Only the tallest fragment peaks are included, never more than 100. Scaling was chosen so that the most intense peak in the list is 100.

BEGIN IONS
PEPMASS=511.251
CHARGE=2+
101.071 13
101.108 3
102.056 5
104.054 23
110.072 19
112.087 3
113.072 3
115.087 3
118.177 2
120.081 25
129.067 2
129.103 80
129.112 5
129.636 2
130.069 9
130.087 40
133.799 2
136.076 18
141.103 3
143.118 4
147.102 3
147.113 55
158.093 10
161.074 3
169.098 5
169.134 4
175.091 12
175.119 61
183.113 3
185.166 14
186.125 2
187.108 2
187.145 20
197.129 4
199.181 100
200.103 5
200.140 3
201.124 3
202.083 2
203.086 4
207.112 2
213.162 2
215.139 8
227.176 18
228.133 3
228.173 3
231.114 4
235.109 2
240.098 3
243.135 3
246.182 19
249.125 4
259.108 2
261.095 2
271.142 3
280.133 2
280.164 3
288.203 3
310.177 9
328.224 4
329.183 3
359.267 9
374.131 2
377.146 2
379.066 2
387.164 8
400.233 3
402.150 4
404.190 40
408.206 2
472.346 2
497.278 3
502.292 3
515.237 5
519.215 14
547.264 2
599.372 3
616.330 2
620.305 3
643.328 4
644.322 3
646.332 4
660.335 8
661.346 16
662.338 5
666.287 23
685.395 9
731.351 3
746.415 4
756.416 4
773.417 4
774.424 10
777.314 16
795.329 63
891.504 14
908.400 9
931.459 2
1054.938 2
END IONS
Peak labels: 175.119 y1, 404.190 y3, 519.215 y4, 666.287 y5, 795.329 y6, 227.176 b2, 158.093 y1-NH3, 387.164 y3-NH3, 777.314 y6-H2O, 199.181 a2, 328.224 a3, 377.146 int(FDN), 102.056 E immonium, 112.087 R-NH3 immonium, 120.081 F immonium
Possible sequences:
#1 LIEFDNDR | 0.99
Theoretical neutral mass: 1020.4876 Da
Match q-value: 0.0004
From protein: H/ACA ribonucleoprotein complex subunit CBF5 (NCU01290, Q1K6T3)
Taxon: Neurospora crassa
Measured neutral mass: 1020.487 Da
Order not shown by the fragments: N6-D7

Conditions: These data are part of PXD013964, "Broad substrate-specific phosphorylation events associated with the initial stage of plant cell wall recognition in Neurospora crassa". Source organism: Neurospora crassa. Recorded for this sample: strain: FGSC 2489; genotype: wild type; medium: Vogel's salts, pre-grown on 2% sucrose; treatment: D-xylose; dose: 2 mM; time: 2 minute. Proteins were digested with trypsin. Recorded on Q Exactive.